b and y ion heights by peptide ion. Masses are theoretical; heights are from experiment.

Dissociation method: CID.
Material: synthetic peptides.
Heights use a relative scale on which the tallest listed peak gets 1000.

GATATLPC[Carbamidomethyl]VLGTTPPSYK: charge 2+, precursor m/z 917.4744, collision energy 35
301.1506 / 2 [b4]
310.1761 / 5 [y2]
397.2082 / 7 [y3]
402.1983 / 11 [b5]
482.2609 / 1 [y9++]
494.2609 / 15 [y4]
515.2824 / 89 [b6]
531.7951 / 1 [y10++]
591.3137 / 349 [y5]
612.3351 / 6 [b7]
660.3369 / 31 [y12++]
692.3614 / 95 [y6]
716.8788 / 1 [y13++]
767.4027 / 10 [y14++]
772.3658 / 6 [b8]
793.4091 / 47 [y7]
802.9213 / 14 [y15++]
850.4305 / 185 [y8]
853.4451 / 48 [y16++]
871.4342 / 32 [b9]
888.9637 / 4 [y17++]
963.5146 / 70 [y9]
984.5182 / 55 [b10]
1041.5398 / 21 [b11]
1062.5830 / 15 [y10]
1142.5874 / 50 [b12]
1222.6136 / 14 [y11]
1243.6351 / 166 [b13]
1319.6664 / 1000 [y12]
1340.6879 / 9 [b14]
1432.7505 / 60 [y13]
1437.7406 / 3 [b15]
1524.7727 / 9 [b16]
1533.7981 / 30 [y14]
1687.8359 / 29 [b17]
1705.8829 / 2 [y16]

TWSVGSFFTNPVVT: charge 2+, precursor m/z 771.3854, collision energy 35
219.1339 / 29 [y2]
288.1343 / 110 [b2]
318.2024 / 12 [y3]
375.1663 / 89 [b3]
415.2551 / 609 [y4]
474.2347 / 97 [b4]
529.2980 / 232 [y5]
531.2562 / 72 [b5]
618.2882 / 280 [b6]
630.3457 / 261 [y6]
765.3566 / 3 [b7]
777.4141 / 43 [y7]
912.4250 / 354 [b8]
924.4825 / 257 [y8]
1011.5146 / 67 [y9]
1013.4727 / 334 [b9]
1068.5360 / 177 [y10]
1127.5156 / 988 [b10]
1167.6045 / 111 [y11]
1224.5684 / 21 [b11]
1254.6365 / 40 [y12]
1323.6368 / 1000 [b12]
1422.7052 / 40 [b13]
1440.7158 / 1 [y13]

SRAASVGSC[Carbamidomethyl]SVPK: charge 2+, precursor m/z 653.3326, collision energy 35
244.1404 / 385 [b2]
244.1656 / 385 [y2]
315.1719 / 6 [b7++]
315.1775 / 6 [b3]
343.2340 / 17 [y3]
358.6879 / 39 [b8++]
386.2146 / 35 [b4]
417.2129 / 13 [y8++]
430.2660 / 33 [y4]
473.2467 / 52 [b5]
482.2193 / 3 [b10++]
496.2475 / 8 [y10++]
531.7535 / 5 [b11++]
531.7661 / 5 [y11++]
572.3151 / 59 [b6]
580.2798 / 29 [b12++]
590.2966 / 38 [y5]
629.3365 / 56 [b7]
677.3287 / 3 [y6]
716.3686 / 31 [b8]
734.3502 / 52 [y7]
833.4186 / 11 [y8]
876.3992 / 8 [b9]
920.4506 / 24 [y9]
963.4313 / 65 [b10]
991.4877 / 9 [y10]
1062.4996 / 1000 [b11]
1062.5248 / 1000 [y11]
1159.5525 / 30 [b12]

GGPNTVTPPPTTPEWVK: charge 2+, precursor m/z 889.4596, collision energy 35
326.1459 / 8 [b4]
427.1936 / 17 [b5]
432.2605 / 9 [y3]
526.2620 / 82 [b6]
561.3031 / 1 [y4]
576.3084 / 3 [y10++]
627.3097 / 175 [b7]
658.3559 / 88 [y5]
724.3624 / 13 [b8]
726.8903 / 1 [y13++]
759.4036 / 20 [y6]
783.9117 / 1 [y14++]
821.4152 / 6 [b9]
832.4381 / 42 [y15++]
860.9489 / 7 [y16++]
918.4680 / 1 [b10]
957.5040 / 8 [y8]
1019.5156 / 16 [b11]
1054.5568 / 51 [y9]
1120.5634 / 64 [b12]
1151.6095 / 1000 [y10]
1252.6572 / 534 [y11]
1346.6587 / 8 [b14]
1351.7256 / 60 [y12]
1452.7733 / 16 [y13]
1532.7380 / 12 [b15]
1566.8163 / 1 [y14]
1631.8064 / 12 [b16]
1720.8905 / 1 [y16]

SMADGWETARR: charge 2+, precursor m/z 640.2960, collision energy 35
219.0798 / 13 [b2]
290.1169 / 6 [b3]
316.6774 / 10 [y5++]
331.2201 / 3 [y2]
402.2572 / 8 [y3]
405.1439 / 7 [b4]
409.7170 / 6 [y6++]
438.2278 / 1000 [y7++]
462.1653 / 6 [b5]
495.7412 / 14 [y8++]
503.3049 / 52 [y4]
531.2598 / 16 [y9++]
553.2402 / 4 [b10++]
648.2446 / 5 [b6]
777.2872 / 14 [b7]
818.4268 / 9 [y6]
875.4482 / 10 [y7]
878.3349 / 2 [b8]
949.3720 / 3 [b9]
990.4752 / 3 [y8]
1061.5123 / 2 [y9]
1105.4731 / 47 [b10]

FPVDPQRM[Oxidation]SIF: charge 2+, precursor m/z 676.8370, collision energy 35
245.1284 / 68 [b2]
279.1703 / 33 [y2]
335.1731 / 8 [y5++]
344.1969 / 81 [b3]
366.2024 / 12 [y3]
399.2024 / 17 [y6++]
420.7218 / 41 [b7++]
447.7287 / 99 [y7++]
459.2238 / 496 [b4]
494.2395 / 124 [b8++]
505.2422 / 52 [y8++]
513.2377 / 35 [y4]
537.7555 / 318 [b9++]
556.2766 / 22 [b5]
594.2975 / 1000 [b10++]
603.3028 / 463 [y10++]
669.3389 / 116 [y5]
684.3351 / 30 [b6]
797.3975 / 43 [y6]
840.4363 / 112 [b7]
894.4502 / 672 [y7]
987.4717 / 30 [b8]
1009.4772 / 230 [y8]
1074.5037 / 80 [b9]
1108.5455 / 93 [y9]
1187.5878 / 110 [b10]
1205.5983 / 19 [y10]

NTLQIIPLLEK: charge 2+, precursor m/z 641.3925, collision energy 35
216.0979 / 151 [b2]
276.1554 / 41 [y2]
300.1918 / 6 [y5++]
329.1819 / 191 [b3]
389.2395 / 40 [y3]
413.2758 / 3 [y7++]
457.2405 / 192 [b4]
477.3051 / 39 [y8++]
502.3235 / 16 [y4]
533.8472 / 366 [y9++]
570.3246 / 419 [b5]
584.3710 / 30 [y10++]
599.3763 / 816 [y5]
683.4086 / 328 [b6]
712.4603 / 914 [y6]
780.4614 / 11 [b7]
825.5444 / 882 [y7]
893.5455 / 36 [b8]
953.6030 / 1000 [y8]
1006.6295 / 73 [b9]
1066.6870 / 328 [y9]
1135.6721 / 37 [b10]
1167.7347 / 1 [y10]

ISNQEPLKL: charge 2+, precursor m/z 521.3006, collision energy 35
201.1234 / 199 [b2]
235.6705 / 3 [y4++]
260.1969 / 427 [y2]
300.1918 / 2 [y5++]
315.1663 / 37 [b3]
364.2211 / 11 [y6++]
373.2809 / 73 [y3]
421.2425 / 269 [y7++]
443.2249 / 206 [b4]
455.7533 / 979 [b8++]
464.7585 / 328 [y8++]
470.3337 / 950 [y4]
572.2675 / 645 [b5]
599.3763 / 262 [y5]
669.3203 / 126 [b6]
727.4349 / 178 [y6]
782.4043 / 1000 [b7]
841.4778 / 659 [y7]
910.4993 / 253 [b8]
928.5098 / 390 [y8]

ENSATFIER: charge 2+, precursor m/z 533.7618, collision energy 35
175.1190 / 134 [y1]
244.0928 / 65 [b2]
304.1616 / 667 [y2]
331.1248 / 28 [b3]
333.1845 / 3 [y5++]
368.7030 / 3 [y6++]
402.1619 / 36 [b4]
412.2191 / 53 [y7++]
417.2456 / 698 [y3]
469.2405 / 20 [y8++]
503.2096 / 28 [b5]
564.3140 / 1000 [y4]
650.2780 / 20 [b6]
665.3617 / 901 [y5]
736.3988 / 155 [y6]
763.3621 / 25 [b7]
823.4308 / 305 [y7]
892.4047 / 17 [b8]
937.4738 / 3 [y8]

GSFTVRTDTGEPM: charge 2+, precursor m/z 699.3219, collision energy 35
247.1111 / 367 [y2]
292.1292 / 2 [b3]
375.2007 / 6 [b7++]
376.1537 / 7 [y3]
393.1768 / 8 [b4]
433.1751 / 12 [y4]
483.2380 / 3 [b9++]
492.2453 / 12 [b5]
503.2371 / 2 [y9++]
511.7487 / 2 [b10++]
534.2228 / 26 [y5]
553.7610 / 12 [y10++]
576.2700 / 25 [b11++]
624.7964 / 66 [b12++]
627.2952 / 12 [y11++]
648.3464 / 56 [b6]
649.2498 / 25 [y6]
670.8112 / 92 [y12++]
749.3940 / 25 [b7]
750.2974 / 39 [y7]
864.4210 / 49 [b8]
906.3986 / 90 [y8]
965.4687 / 76 [b9]
1005.4670 / 25 [y9]
1022.4902 / 33 [b10]
1106.5146 / 20 [y10]
1151.5327 / 1000 [b11]
1248.5854 / 4 [b12]
1253.5830 / 1 [y11]